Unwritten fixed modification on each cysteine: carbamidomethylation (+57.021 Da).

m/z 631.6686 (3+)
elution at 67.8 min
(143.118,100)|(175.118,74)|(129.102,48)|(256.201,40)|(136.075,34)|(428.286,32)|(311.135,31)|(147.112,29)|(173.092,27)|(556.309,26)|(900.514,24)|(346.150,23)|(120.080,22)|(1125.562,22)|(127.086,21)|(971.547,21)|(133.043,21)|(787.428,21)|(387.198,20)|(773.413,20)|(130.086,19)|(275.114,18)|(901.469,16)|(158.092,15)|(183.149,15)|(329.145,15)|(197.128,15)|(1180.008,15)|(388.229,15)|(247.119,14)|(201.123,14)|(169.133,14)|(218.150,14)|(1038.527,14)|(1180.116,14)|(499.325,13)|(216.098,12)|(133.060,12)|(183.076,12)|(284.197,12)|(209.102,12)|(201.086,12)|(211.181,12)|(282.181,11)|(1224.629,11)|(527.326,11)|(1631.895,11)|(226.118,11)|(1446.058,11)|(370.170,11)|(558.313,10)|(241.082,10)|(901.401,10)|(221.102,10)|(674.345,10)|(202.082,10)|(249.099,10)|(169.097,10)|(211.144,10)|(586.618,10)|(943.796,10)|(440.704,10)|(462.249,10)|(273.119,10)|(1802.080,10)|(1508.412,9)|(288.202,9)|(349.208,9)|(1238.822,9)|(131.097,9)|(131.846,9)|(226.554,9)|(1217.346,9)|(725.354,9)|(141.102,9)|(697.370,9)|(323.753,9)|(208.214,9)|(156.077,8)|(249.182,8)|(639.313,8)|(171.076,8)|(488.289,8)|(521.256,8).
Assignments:
- y1 +R, 175.118
- y3 +PD, 387.198
- y7, 773.413
- y8 +Q, 901.469
- y9 +H, 1038.527
- y10 +S, 1125.562
- y11 +V, 1224.629
- b2 +[Delta:H(2)C(2)]-SS, 201.086
- b3 +Q, 329.145
- y1-NH3, 158.092
- y2-NH3, 273.119
- y3-NH3, 370.170
- b2-H2O, 183.076
- b3-H2O, 311.135
- b13-NH3^2+, 639.313
- a2, 173.092
Peptide: [Delta:H(2)C(2)]-SSQIGAVVSHQSSVIPDR - very likely
PTMs: an acetaldehyde adduct on the N-terminus
Explained intensity: 23%
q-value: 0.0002
Protein: Pyridoxine-5'-phosphate oxidase (PNPO, Q9NVS9)
Protein positions: 164-181
Species: Homo sapiens
Precursor neutral mass: 1891.984 Da

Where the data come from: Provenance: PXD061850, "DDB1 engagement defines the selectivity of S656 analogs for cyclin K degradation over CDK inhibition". Taxonomy: Homo sapiens. The study characterises S656, a molecular glue degrader that drives CRL4-dependent degradation of cyclin K, found in a phenotypic screen of primary acute myeloid leukemia specimens. Whole-proteome mass spectrometry compared OCI-AML5 cells treated for 5 hours with 8 µM S656 or DMSO vehicle in biological triplicate. Experimental condition: strain: OCI-AML5; material: cells. Digestion was done with trypsin. Mass spectrometer: Q Exactive HF. Fragmentation method: HCD.